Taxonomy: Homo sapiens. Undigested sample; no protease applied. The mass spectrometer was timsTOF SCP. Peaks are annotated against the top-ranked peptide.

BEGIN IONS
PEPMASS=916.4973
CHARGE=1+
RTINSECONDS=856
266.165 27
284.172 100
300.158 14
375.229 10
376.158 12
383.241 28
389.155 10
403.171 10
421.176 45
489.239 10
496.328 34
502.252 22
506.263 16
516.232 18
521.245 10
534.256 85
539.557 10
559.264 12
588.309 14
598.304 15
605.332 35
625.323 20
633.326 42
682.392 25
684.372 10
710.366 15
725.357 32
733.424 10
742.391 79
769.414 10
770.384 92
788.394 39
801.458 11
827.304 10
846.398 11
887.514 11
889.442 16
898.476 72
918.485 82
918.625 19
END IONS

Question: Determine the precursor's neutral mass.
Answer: 915.490 Da, obtained as 1 × (m/z − 1.00728).

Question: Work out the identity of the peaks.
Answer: 284.172 is y2 +HK; 383.241 is y3 +V; 496.328 is y4 +L; 682.392 is y6 +GE; 421.176 is b4; 534.256 is b5 +L; 633.326 is b6 +V; 770.384 is b7 +H; 266.165 is y2-H2O; 506.263 is a5; 605.332 is a6; 742.391 is a7; 898.476 is parent-H2O; 300.158 is int. GEL

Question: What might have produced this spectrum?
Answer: SFGELVHK
Confidence in the match: near certain, 99%

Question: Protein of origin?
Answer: Mitogen-activated protein kinase kinase kinase kinase 4 (MAP4K4, O95819), residues 1063 to 1070.

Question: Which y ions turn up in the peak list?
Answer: y2, y3, y4 and y6.

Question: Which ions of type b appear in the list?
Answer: b4, b5, b6 and b7.

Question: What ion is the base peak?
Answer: The m/z 284.172 peak is y2, meaning the last 2 residues (HK), charge 1+.